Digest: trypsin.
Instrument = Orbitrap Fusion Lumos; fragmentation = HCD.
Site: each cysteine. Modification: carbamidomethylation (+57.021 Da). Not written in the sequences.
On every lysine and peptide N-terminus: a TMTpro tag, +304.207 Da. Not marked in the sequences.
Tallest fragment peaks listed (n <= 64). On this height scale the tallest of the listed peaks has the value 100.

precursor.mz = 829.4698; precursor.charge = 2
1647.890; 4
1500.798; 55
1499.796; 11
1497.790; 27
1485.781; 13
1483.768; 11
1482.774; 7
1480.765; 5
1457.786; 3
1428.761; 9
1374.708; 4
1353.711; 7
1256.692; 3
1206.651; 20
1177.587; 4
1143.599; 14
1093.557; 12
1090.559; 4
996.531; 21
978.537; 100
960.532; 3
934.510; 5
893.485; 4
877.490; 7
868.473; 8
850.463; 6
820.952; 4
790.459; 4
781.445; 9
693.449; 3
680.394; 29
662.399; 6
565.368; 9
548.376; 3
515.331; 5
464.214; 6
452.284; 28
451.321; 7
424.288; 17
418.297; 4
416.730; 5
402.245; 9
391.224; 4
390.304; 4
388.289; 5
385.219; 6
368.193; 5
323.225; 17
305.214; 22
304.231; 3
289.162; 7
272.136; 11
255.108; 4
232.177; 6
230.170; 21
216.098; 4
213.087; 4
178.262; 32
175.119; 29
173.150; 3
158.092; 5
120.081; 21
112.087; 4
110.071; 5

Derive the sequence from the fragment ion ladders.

The precursor ion at m/z 829.4698 carries charge 2+, so its neutral mass is 1656.925 Da.

y series | from C-terminus | start H2O + H+ (19.018):
y1 175.119: +156.101 = R
y2 289.162: +114.043 = N
y3 402.245: +113.083 = L/I
y4 515.331: +113.086 = L/I
y5 662.399: +147.068 = F
y6 790.459: +128.060 = Q
y7 877.490: +87.031 = S
y8 978.537: +101.047 = T
y9 1093.557: +115.020 = D
y10 1206.651: +113.094 = L/I
Difference between MH+ and the last y ion: 451.28 = F with the terminal +304.21

b ladder, read from the N-terminal end, beginning with a proton (1.007):
b1 452.284: +451.277 = F with the terminal +304.21
b2 565.368: +113.084 = L/I
b3 680.394: +115.026 = D
b4 781.445: +101.051 = T
b5 868.473: +87.028 = S
b6 996.531: +128.058 = Q
b7 1143.599: +147.068 = F
b8 1256.692: +113.093 = L/I
Remaining mass between the last b ion and MH+ - H2O: 383.23 = residues not identified by this step

Match = FIDTSQFILNR, mass (calc.) = 1656.916 Da. The steps do not tell L from I, so the letters chosen there are not shown by the ladders.

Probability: 99%
What each peak is: 175.119: y(1); 289.162: y(2); 402.245: y(3); 515.331: y(4); 662.399: y(5); 790.459: y(6); 877.490: y(7); 978.537: y(8); 1093.557: y(9); 1206.651: y(10); 452.284: b(1); 565.368: b(2); 680.394: b(3); 781.445: b(4); 868.473: b(5); 996.531: b(6); 1143.599: b(7); 1256.692: b(8); 158.092: y(1)-NH3; 272.136: y(2)-NH3; 385.219: y(3)-NH3; 960.532: y(8)-H2O; 850.463: b(5)-H2O; 424.288: a(1); 820.952: precursor-NH3^2; 216.098: int(SQ); 464.214: int(TSQF); 112.087: imm R-NH3; 120.081: imm F; 305.214: cleaved tag